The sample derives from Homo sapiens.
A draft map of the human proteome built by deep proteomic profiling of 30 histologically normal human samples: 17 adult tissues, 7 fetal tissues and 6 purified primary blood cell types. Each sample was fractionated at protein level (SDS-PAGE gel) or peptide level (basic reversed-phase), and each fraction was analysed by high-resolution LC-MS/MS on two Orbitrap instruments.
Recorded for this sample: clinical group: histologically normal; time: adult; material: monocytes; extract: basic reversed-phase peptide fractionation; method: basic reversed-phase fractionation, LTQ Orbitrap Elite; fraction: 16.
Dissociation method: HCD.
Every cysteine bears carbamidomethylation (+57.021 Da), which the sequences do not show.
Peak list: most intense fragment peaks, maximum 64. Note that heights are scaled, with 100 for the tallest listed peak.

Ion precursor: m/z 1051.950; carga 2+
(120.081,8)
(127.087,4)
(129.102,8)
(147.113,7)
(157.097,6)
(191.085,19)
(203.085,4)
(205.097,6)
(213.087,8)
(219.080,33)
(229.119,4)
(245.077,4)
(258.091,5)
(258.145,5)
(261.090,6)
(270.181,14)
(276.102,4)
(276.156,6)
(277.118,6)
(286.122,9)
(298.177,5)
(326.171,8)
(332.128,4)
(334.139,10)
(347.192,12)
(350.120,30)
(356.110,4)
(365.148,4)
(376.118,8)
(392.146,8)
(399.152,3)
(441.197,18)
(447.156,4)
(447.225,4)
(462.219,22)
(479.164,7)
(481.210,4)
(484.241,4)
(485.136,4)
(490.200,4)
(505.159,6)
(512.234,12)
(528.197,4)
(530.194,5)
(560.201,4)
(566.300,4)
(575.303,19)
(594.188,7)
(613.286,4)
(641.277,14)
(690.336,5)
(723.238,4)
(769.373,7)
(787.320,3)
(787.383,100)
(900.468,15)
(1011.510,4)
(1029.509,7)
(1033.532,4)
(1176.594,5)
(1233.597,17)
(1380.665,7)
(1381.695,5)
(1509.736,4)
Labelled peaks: 147.11 -> y1, 276.16 -> y2, 347.19 -> y3, 462.22 -> y4, 575.30 -> y5, 690.34 -> y6, 787.38 -> y7, 900.47 -> y8, 1029.51 -> y9, 1233.60 -> y11, 1380.67 -> y12, 219.08 -> b2, 350.12 -> b3, 479.16 -> b4, 594.19 -> b5, 723.24 -> b6, 129.10 -> y1-H2O, 258.15 -> y2-H2O, 769.37 -> y7-H2O, 286.12 -> b3-CH4SO, 530.19 -> b5-CH4SO, 191.09 -> a2, 203.09 -> internal AM, 205.10 -> internal FG, 213.09 -> internal PD, 229.12 -> internal DI, 245.08 -> internal ED, 261.09 -> internal ME, 277.12 -> internal EF, 326.17 -> internal IPD, 332.13 -> internal AME, 334.14 -> internal EFG, 376.12 -> internal MED, 392.15 -> internal DEF, 441.20 -> internal PDID, 447.16 -> internal AMED, 447.23 -> internal GFEI, 481.21 -> internal EFGF, 505.16 -> internal MEDE, 512.23 -> internal PDIDA, 641.28 -> internal PDIDAE, 120.08 -> Imm-F
Candidate: M[Oxidation]AMEDEFGFEIPDIDAEK
Probability correct: 0.75
Close rivals: MAM[Oxidation]EDEFGFEIPDIDAEK, 0.20
The doubt is over which residue is modified.
Protein's organism: Homo sapiens